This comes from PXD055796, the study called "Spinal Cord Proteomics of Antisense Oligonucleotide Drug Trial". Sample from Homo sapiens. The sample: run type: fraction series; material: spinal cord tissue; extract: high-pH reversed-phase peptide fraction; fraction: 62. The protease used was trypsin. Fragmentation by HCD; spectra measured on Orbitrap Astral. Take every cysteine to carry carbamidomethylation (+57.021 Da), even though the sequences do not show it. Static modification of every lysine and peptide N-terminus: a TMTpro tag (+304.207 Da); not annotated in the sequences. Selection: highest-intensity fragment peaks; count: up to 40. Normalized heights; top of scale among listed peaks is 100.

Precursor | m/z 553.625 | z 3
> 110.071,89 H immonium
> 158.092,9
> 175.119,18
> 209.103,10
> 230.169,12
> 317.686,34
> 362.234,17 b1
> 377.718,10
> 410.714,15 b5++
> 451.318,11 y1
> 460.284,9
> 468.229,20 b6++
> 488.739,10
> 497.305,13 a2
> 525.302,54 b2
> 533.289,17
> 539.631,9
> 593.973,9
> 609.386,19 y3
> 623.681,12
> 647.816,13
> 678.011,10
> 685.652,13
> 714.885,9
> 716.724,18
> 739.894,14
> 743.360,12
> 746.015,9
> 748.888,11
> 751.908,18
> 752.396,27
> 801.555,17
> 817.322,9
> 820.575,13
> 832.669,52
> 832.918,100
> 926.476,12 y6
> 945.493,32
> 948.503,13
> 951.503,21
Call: GYHASDDGTK, 0.99
Formula: C59[13C]14H113N15[15N]4O24; Monoisotopic mass: 1657.8557 Da; Backbone bonds with an ion: 7 of 9; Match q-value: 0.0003; Taxon: Homo sapiens; Observed mass: 1657.853 Da